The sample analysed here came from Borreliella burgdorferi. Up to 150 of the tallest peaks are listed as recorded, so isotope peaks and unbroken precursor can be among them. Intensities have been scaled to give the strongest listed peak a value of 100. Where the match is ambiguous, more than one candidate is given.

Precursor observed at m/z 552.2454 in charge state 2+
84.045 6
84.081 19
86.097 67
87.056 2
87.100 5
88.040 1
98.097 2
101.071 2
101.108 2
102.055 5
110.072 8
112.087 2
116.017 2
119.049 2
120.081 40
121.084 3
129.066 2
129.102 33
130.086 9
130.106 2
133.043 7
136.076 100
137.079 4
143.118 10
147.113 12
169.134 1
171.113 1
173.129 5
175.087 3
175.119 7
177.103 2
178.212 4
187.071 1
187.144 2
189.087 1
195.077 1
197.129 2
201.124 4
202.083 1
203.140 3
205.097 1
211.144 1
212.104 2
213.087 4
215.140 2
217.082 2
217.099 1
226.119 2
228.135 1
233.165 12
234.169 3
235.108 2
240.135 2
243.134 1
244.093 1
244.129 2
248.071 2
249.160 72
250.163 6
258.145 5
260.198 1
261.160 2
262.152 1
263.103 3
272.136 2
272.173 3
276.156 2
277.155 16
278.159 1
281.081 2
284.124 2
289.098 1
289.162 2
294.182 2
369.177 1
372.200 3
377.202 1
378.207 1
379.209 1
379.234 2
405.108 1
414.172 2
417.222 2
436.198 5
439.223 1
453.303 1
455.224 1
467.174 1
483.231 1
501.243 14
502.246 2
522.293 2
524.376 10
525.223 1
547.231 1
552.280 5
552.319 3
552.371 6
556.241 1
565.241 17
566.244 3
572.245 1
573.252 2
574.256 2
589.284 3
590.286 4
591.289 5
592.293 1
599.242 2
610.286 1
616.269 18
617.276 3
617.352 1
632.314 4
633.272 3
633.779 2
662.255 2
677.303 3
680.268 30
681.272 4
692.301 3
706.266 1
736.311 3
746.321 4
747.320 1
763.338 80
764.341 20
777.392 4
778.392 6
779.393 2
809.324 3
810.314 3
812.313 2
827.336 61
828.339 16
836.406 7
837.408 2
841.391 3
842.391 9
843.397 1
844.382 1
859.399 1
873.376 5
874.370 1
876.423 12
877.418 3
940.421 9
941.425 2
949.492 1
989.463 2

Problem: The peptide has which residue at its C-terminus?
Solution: Arginine, R.

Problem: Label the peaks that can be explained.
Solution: 136.08: Imm-Y; 763.34: y6-CH4SO+; 249.16: a2+; 86.10: Imm-L/I; 827.34: y6+; 120.08: Imm-F; 680.27: y5+; 764.34: y6-CH4SO+ iso1; 616.27: y5-CH4SO+; 565.24: y4+; 277.16: b2+; 828.34: y6+ iso1; 501.24: y4-CH4SO+; 233.17: internal-LF-CO; 876.42: y7-CH4SO+; 940.42: y7+; 175.12: y1+; 250.16: a2+ iso1; 84.05: Imm-E-H2O; 436.20: y3+; 102.06: Imm-E; 87.10: Imm-L/I iso1; 681.27: y5+ iso1; 137.08: Imm-Y iso1; 263.10: internal-FD; 372.20: y3-CH4SO+; 566.24: y4+ iso1; 877.42: y7-CH4SO+ iso1; 121.08: Imm-F iso1; 617.28: y5-CH4SO+ iso1; 810.31: y6-NH3+; 234.17: internal-LF-CO iso1; 809.32: y6-H2O+; 502.25: y4-CH4SO+ iso1; 289.16: y2+; 261.16: internal-LF; 87.06: Imm-N; 414.17: y6++; 235.11: internal-FD-CO; 941.43: y7+ iso1; 112.09: Imm-R-NH3; 272.14: y2-NH3+; 662.26: y5-H2O+; 88.04: Imm-D; 547.23: y4-H2O+; 278.16: b2+ iso1

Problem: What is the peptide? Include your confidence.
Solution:
1. YLFDEM(+15.99)NR: 0.99

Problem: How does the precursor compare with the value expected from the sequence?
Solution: From the calculated m/z, 552.2449, an error of +0.8 ppm follows.